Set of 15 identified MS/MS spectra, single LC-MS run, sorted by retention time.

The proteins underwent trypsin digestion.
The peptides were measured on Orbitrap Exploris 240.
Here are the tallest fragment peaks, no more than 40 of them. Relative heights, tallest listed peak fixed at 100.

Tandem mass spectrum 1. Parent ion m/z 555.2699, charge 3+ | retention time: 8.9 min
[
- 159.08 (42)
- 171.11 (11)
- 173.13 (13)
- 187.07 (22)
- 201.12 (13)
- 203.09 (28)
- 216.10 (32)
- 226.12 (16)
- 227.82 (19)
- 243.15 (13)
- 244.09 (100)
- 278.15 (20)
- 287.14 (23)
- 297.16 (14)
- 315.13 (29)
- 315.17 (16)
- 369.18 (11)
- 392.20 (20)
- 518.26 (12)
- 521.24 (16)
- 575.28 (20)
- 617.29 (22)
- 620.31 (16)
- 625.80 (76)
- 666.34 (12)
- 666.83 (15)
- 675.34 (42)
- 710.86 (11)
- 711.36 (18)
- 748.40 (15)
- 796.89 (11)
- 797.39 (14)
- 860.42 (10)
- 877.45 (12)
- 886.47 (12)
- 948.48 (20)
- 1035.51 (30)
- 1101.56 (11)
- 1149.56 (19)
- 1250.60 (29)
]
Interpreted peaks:
159.08: internal SA
171.11: internal AV
173.13: internal VT-CO
187.07: internal DA
201.12: internal VT
216.10: a3
243.15: internal NK
244.09: b3
278.15: y2
287.14: a4
297.16: internal VTN-H2O
315.13: b4
315.17: internal VTN
392.20: y3
518.26: y9++
521.24: y4
575.28: y10++
617.29: y11-NH3++
620.31: y5
625.80: y11++
666.34: y12-H2O++
666.83: y12-NH3++
675.34: y12++
710.86: y13++
711.36: y13++ isotope
748.40: y6
796.89: y15++
797.39: y15++ isotope
860.42: y7-NH3
877.45: y7
948.48: y8
1035.51: y9
1149.56: y10
1250.60: y11
Candidate: AGDAVTNSAEKVENKM
Certainty: near certain, 99%
Elemental formula: C67H114N20O27S | Stretches of unproven order: G2-D3, K15-M16

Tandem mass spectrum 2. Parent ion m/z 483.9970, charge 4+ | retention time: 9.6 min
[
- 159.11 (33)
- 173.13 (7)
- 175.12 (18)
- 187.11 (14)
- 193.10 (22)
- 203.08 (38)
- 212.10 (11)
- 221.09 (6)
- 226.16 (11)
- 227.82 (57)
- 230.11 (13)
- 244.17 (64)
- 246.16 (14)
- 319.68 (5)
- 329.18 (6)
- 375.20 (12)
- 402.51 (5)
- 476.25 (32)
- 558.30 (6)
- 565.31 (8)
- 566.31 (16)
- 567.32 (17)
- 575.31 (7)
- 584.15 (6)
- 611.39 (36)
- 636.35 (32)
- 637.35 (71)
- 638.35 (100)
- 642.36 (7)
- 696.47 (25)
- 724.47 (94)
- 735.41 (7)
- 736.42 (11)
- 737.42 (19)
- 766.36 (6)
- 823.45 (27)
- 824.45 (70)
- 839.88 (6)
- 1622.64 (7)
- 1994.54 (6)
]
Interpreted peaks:
175.12: y1
193.10: a2
203.08: b2-H2O
221.09: b2
230.11: y4-NH3++
246.16: y2
375.20: y3
476.25: y4
575.31: y5
Candidate: GYATHEEKVLTEVTEAR
Certainty: very likely, 90%
Elemental formula: C83H133N23O30 | Stretches of unproven order: G1-Y2, A3-E12
Likely co-fragmented peptide: AASVANYLR/2 at m/z 482.76, with b4 329.18, y4 565.31, y5 636.35, y6 735.41

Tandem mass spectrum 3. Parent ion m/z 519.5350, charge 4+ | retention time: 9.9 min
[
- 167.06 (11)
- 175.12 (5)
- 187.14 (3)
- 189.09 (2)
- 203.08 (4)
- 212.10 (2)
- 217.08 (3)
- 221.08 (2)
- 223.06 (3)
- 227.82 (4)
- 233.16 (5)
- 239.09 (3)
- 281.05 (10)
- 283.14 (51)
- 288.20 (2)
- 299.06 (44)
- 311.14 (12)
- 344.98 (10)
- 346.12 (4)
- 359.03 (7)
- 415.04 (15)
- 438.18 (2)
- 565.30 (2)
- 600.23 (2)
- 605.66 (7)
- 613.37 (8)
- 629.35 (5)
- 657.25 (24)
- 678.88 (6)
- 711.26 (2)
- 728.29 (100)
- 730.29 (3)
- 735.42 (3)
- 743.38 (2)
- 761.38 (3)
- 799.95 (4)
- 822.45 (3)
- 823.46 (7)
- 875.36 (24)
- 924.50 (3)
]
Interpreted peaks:
175.12: y1
233.16: a2
565.30: y10++
605.66: y16+++
629.35: y11++
678.88: y12++
735.42: y13++
799.95: y14++
Candidate: FISEEIVKSERPELTAAR
Certainty: very likely, 90%
Elemental formula: C91H151N25O30 | Stretches of unproven order: F1-I2, S3-E4, S9-A17

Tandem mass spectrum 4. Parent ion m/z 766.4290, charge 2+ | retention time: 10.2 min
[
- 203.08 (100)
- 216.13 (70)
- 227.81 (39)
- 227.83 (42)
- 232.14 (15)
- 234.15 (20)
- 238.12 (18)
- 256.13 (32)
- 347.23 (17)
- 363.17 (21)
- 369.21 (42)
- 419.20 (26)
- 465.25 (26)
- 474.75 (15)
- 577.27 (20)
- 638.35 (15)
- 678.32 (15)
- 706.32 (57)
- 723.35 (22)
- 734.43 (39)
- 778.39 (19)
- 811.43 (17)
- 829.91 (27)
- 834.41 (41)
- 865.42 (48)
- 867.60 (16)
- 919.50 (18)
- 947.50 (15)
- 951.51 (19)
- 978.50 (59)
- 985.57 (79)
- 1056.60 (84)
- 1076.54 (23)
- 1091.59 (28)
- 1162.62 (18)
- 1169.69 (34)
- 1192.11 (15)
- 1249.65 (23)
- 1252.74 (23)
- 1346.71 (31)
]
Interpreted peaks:
216.13: b2
363.17: b3
734.43: prec-CH4SO++
985.57: y10
1056.60: y11
1169.69: y12
Candidate: SKM(+15.99)IAGVNVLADAVK
Certainty: very likely, 90%
Elemental formula: C66H118N18O21S | Stretches of unproven order: S1-K2, G6-K15
Likely co-fragmented peptide: RFDTGEKIEGPNAELYQLSK/3 at m/z 765.73, with y2 234.15, y3 347.23, b3 419.20, b5 577.27, b6 706.32, b7 834.41, b8 947.50

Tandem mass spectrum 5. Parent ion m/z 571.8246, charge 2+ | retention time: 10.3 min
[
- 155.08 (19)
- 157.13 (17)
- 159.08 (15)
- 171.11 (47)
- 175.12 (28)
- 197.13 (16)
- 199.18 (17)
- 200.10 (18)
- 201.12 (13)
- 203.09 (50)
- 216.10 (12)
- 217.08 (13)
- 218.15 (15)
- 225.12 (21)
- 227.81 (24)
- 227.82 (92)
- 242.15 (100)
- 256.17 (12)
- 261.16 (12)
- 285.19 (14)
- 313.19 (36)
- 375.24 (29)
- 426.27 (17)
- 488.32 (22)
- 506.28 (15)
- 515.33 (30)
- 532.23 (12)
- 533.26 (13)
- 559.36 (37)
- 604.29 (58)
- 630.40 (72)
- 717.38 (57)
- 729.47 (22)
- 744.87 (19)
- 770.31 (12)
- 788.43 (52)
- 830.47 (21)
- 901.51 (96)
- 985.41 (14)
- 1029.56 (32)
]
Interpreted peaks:
171.11: b2
200.10: internal GAA
201.12: y2-NH3
218.15: y2
242.15: b3
256.17: internal AAL
285.19: a4
313.19: b4
426.27: b5
506.28: y11-H2O++
533.26: y5
604.29: y6
717.38: y7
830.47: y8
901.51: y9
1029.56: y11
Candidate: IGAALIADAEAK
Certainty: near certain, 99%
Elemental formula: C50H87N13O17 | Stretches of unproven order: D8-E10, A11-K12

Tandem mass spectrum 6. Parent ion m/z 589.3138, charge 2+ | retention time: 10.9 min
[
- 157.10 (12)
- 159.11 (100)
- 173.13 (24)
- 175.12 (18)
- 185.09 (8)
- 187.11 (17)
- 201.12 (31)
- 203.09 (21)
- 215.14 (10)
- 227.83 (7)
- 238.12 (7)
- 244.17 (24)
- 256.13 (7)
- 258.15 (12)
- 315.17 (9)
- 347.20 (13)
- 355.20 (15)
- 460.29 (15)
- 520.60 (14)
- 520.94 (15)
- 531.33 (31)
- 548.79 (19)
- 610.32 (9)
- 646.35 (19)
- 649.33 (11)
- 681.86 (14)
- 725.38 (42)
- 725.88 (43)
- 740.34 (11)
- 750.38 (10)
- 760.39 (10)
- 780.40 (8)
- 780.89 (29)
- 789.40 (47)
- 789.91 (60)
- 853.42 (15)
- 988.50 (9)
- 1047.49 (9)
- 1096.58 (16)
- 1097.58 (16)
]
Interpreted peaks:
173.13: a2
175.12: y1
201.12: b2
315.17: b3
649.33: y5
750.38: y6
Candidate: SLNLTPTEFR
Certainty: very likely, 90%
Elemental formula: C52H84N14O17 | Stretches of unproven order: S1-L2, P6-F9

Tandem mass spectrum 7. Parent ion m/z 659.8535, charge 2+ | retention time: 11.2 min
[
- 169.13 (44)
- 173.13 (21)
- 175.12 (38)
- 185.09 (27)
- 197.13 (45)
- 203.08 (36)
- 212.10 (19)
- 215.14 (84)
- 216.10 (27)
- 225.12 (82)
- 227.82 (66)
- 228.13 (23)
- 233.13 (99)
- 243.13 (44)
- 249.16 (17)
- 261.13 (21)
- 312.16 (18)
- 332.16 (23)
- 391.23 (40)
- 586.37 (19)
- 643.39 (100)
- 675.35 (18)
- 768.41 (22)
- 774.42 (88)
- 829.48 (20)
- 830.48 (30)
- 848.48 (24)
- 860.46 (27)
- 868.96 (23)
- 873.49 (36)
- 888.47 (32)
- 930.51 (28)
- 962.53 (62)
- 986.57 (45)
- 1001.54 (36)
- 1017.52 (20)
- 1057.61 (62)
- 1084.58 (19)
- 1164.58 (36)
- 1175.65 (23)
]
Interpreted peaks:
675.35: b5
774.42: b6
873.49: b7
930.51: b8
1001.54: b9
1084.58: b10-H2O
Candidate: RIEFEVVGATTP
Certainty: very likely, 90%
Elemental formula: C59H95N15O19 | Stretches of unproven order: R1-E5, T10-P12
Likely co-fragmented peptide: EISLKDKFENMGAQLVR/3 at m/z 660.02, with y1 175.12, b2 243.13, y5 586.37, y6 643.39, y8 888.47, y10 1164.58

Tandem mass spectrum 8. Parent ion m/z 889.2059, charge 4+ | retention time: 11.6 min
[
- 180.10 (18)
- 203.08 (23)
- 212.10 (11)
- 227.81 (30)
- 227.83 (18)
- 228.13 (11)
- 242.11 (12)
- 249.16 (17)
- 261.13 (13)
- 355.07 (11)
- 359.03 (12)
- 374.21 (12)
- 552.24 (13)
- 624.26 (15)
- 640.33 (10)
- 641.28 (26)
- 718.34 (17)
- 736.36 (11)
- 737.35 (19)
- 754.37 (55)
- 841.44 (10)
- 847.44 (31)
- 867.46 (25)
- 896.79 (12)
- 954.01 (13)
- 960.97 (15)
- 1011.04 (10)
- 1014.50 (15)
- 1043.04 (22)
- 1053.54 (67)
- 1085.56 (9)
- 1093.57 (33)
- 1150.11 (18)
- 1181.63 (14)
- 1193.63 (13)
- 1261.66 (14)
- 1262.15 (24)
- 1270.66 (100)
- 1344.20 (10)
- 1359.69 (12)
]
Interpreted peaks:
212.10: b2
228.13: internal NI
242.11: internal PGS
261.13: internal IM(+15.99)
374.21: internal LIM(+15.99)
552.24: b6-H2O
624.26: b7-NH3
736.36: b8-H2O
737.35: b8-NH3
754.37: b8
847.44: y23+++
867.46: b9
1014.50: b10
1043.04: y18++
1053.54: y9
1093.57: y19++
1150.11: y20++
1181.63: y10
1193.63: y21++
1261.66: y23-H2O++
1262.15: y23-NH3++
1270.66: y23++
Candidate: NPDGSVALIM(+15.99)PGSITFDTNKANIKPNFYGTLNK
Certainty: very likely, 90%
Elemental formula: C158H249N41O50S | Stretches of unproven order: N1-P2, D3-L8, P11-G12, F16-I23, P25-K33

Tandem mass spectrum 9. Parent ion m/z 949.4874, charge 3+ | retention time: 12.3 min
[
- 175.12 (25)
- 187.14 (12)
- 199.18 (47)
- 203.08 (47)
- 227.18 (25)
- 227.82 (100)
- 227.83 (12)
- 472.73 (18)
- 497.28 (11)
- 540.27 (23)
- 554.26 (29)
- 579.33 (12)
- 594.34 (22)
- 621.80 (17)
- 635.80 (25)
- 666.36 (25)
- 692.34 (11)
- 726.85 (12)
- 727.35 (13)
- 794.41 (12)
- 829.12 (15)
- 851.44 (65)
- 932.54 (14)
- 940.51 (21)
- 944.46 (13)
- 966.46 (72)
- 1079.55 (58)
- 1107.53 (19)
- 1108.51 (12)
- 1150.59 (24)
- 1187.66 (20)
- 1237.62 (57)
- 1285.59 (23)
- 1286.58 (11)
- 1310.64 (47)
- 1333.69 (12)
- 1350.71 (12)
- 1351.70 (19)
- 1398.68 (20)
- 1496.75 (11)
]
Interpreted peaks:
175.12: y1
199.18: a2
227.18: b2
554.26: internal NYYL
579.33: y4
666.36: y5
794.41: y6
851.44: y7
966.46: y8
1079.55: y9
1150.59: y10
1237.62: y11
1310.64: y22++
1333.69: b11
1350.71: y12
1496.75: b12
Candidate: ILPLYRDGQNYYLSAIDGQSYQLR
Certainty: near certain, 99%
Elemental formula: C129H196N34O39 | Stretches of unproven order: P3-Y11, Y21-L23

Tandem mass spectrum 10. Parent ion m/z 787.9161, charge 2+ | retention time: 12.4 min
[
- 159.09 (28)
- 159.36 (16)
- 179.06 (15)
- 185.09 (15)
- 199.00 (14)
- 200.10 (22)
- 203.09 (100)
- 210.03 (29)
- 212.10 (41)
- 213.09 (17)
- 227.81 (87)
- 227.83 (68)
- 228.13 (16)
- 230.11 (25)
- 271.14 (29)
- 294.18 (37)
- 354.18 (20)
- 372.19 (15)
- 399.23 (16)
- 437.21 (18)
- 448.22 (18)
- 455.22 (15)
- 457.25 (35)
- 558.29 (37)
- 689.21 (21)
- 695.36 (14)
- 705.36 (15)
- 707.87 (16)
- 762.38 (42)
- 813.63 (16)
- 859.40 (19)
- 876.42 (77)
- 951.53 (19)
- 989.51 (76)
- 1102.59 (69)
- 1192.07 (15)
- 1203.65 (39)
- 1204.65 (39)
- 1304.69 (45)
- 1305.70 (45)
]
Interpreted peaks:
200.10: internal AQ
212.10: internal QT-H2O
228.13: internal LN
230.11: internal QT
271.14: b3
294.18: y2
354.18: b4-H2O
372.19: b4
455.22: b5-H2O
457.25: y3
558.29: y4
705.36: y5
707.87: y12-H2O++
762.38: y6
859.40: y7-NH3
876.42: y7
989.51: y8
1102.59: y9
1203.65: y10
1204.65: y10 isotope
1304.69: y11
1305.70: y11 isotope
Candidate: AAQTTLLNGFTYFK
Certainty: near certain, 99%
Elemental formula: C74H111N17O21 | Stretches of unproven order: A1-Q3, F13-K14

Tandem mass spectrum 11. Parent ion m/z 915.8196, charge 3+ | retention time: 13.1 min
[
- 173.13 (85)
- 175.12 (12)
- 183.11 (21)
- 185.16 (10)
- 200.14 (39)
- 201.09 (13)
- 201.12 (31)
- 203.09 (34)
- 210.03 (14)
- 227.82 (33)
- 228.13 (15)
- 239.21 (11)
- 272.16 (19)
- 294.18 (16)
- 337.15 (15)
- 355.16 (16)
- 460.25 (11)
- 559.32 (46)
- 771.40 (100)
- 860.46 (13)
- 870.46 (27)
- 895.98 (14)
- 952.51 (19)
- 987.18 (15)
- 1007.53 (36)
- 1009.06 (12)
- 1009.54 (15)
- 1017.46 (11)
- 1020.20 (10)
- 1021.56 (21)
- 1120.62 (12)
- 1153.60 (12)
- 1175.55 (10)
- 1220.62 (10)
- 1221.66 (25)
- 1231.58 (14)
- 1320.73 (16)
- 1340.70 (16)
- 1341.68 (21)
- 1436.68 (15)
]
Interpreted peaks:
173.13: internal SL-CO
175.12: y1
183.11: internal SL-H2O
200.14: a2
201.12: internal SL
228.13: b2
355.16: b4-NH3
460.25: y4
559.32: y5
771.40: y7
860.46: y16++
870.46: y8
895.98: y17++
952.51: y18++
1007.53: y9
1009.06: y19++
1120.62: y10
1221.66: y11
1320.73: y12
Candidate: QVGSLDELLANADVVTLHVPDVPSTR
Certainty: near certain, 99%
Elemental formula: C119H197N33O41 | Stretches of unproven order: Q1-V2, G3-E7, N11-V14, P20-D21, P23-T25

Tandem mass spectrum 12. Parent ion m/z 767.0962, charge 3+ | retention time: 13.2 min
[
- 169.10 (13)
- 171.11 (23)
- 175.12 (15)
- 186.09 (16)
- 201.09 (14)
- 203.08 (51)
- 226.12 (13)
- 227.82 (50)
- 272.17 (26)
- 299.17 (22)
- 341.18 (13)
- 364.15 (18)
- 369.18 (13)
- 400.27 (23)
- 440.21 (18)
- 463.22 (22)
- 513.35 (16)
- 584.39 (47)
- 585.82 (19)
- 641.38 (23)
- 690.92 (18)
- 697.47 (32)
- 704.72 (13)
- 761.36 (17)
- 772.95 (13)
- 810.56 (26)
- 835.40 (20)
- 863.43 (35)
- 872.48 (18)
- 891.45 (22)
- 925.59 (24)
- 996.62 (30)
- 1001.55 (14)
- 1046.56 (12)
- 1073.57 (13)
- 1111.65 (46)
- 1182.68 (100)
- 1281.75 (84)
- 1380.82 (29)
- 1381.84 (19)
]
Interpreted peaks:
171.11: b2
175.12: y1
186.09: internal QG
201.09: internal AE
272.17: y2
299.17: b3
364.15: internal AEY
400.27: y3
463.22: internal AEYV
513.35: y4
584.39: y5
641.38: y12++
690.92: y13++
697.47: y6
810.56: y7
872.48: y16++
925.59: y8
996.62: y9
1111.65: y10
1182.68: y11
1281.75: y12
1380.82: y13
Candidate: GLQGSLAEYVVADADLIALKPR
Certainty: near certain, 99%
Elemental formula: C103H171N27O32 | Stretches of unproven order: G1-L2, G4-L6, A7-Y9

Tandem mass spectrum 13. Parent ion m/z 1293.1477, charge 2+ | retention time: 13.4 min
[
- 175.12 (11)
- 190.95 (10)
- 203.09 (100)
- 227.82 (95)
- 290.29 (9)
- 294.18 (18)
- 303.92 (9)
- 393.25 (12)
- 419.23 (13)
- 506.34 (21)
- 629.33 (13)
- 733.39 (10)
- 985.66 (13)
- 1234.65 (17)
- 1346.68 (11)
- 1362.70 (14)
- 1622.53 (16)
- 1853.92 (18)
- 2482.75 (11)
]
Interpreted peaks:
294.18: y2
393.25: y3
419.23: b4
506.34: y4
733.39: b7
1234.65: y11
1362.70: y12
Candidate: ALYASNLFDDIQASNQDNVLVFK
Certainty: very likely, 90%
Elemental formula: C116H177N29O38 | Stretches of unproven order: A1-A4, S5-L7, F8-I11, A13-V19, F22-K23

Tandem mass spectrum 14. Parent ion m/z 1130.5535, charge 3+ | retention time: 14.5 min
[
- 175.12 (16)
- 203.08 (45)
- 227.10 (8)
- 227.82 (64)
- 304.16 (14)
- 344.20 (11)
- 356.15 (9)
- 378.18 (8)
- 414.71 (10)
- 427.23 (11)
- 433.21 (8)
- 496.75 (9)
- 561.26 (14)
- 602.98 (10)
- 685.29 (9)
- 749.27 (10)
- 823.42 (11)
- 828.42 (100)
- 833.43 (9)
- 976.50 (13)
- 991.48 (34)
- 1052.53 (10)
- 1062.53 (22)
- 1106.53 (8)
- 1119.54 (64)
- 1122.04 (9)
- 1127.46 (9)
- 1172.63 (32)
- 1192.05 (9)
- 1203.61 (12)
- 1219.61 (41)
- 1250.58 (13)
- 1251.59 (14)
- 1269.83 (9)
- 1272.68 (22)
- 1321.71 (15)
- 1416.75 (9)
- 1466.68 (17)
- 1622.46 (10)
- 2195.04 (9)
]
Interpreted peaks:
175.12: y1
304.16: y2
344.20: internal PVF
414.71: y8++
433.21: y3
496.75: b8++
561.26: y5
823.42: b14-H2O++
828.42: y8
991.48: y9
1062.53: y10
1106.53: b9
1119.54: y11
1219.61: b10
1250.58: y12
1251.59: y12 isotope
1466.68: y14
Candidate: LLDM(+15.99)AERFNLPVFTFIDTMGAYPGIGAEER
Certainty: very likely, 90%
Elemental formula: C153H233N37O46S2 | Stretches of unproven order: L1-F8, P11-I16, D17-T18, P23-I25, G26-A27

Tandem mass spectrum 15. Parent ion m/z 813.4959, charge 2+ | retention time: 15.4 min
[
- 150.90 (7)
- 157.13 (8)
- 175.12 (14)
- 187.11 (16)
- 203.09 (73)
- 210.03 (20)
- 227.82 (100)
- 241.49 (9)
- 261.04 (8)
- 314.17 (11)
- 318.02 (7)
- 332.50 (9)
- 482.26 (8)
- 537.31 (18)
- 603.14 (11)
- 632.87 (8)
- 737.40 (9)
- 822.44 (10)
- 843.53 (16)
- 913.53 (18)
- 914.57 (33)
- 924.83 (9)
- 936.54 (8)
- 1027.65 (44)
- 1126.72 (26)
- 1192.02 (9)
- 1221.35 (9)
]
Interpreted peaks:
175.12: y1
187.11: b2
314.17: internal AEL
482.26: b5-H2O
843.53: y7
914.57: y8
1027.65: y9
1126.72: y10
Candidate: SVAELVLAESILLLR
Certainty: very likely, 90%
Elemental formula: C74H132N18O22 | Stretches of unproven order: S1-V2, A3-L5, E9-L14